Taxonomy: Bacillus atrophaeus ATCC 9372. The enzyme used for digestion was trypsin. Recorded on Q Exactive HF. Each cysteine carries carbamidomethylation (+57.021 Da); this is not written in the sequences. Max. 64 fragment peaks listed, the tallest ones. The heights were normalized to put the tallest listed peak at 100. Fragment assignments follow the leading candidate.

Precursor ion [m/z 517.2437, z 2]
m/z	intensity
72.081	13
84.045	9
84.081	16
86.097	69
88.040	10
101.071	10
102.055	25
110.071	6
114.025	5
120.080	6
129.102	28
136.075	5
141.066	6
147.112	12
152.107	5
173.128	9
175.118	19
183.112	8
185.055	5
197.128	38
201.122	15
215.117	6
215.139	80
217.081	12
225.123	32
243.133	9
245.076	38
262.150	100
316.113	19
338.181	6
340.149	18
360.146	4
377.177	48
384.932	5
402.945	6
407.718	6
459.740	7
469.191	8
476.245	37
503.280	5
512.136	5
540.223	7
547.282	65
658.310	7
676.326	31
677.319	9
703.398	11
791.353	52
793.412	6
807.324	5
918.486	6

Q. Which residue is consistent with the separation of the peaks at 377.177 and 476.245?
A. The step is 99.068; valine (V) has residue mass 99.068 and matches it.

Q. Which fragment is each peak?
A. 175.118 -> y1, 262.150 -> y2, 377.177 -> y3, 476.245 -> y4, 547.282 -> y5, 676.326 -> y6, 791.353 -> y7, 243.133 -> b2, 658.310 -> y6-H2O, 225.123 -> b2-H2O, 340.149 -> b3-H2O, 469.191 -> b4-H2O, 102.055 -> a1, 215.139 -> a2, 217.081 -> int DE-CO, 245.076 -> int DE, 316.113 -> int DEA, 72.081 -> immonium V, 84.045 -> immonium E-H2O, 86.097 -> immonium L/I, 88.040 -> immonium D

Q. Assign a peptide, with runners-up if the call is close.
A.
* ELDEAVDSR (near certain, 99%)

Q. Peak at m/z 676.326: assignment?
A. The peak at m/z 676.326 is the ion y6, which here means the last 6 residues (EAVDSR), charge 1+.

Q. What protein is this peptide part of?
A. Glutamyl-tRNA(Gln) amidotransferase subunit A (gatA, A0ABM5LTF3), residues 57 to 65.

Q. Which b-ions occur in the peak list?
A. b2.